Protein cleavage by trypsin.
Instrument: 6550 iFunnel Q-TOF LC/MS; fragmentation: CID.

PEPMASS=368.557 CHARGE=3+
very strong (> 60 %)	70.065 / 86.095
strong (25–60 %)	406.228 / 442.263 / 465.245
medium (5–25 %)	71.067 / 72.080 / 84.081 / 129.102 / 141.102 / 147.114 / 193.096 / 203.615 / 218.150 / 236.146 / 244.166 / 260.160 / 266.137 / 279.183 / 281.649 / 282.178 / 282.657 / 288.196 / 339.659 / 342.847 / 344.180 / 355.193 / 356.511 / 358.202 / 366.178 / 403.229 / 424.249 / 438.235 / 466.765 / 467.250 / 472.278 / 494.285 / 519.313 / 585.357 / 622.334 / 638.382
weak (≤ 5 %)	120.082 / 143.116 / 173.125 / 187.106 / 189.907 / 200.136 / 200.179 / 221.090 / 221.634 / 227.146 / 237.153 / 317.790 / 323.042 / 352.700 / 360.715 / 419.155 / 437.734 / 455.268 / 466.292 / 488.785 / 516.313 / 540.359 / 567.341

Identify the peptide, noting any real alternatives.
KLETLLSTAK
Match confidence: good

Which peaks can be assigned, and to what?
mz,ion
147.11,y1
218.15,y2
406.23,y4
203.62,y4^2+
519.31,y5
260.16,y5^2+
472.28,b4
585.36,b5
129.10,y1-18
567.34,b5-18
344.18,internal-LET
84.08,imm K-17
86.10,imm L/I
Probable second peptide in the scan: HVEVPVPTPK, charge 3, m/z 368.21; its peaks: y2 244.17, b3 366.18, y4 442.26, b4 465.25, y6 638.38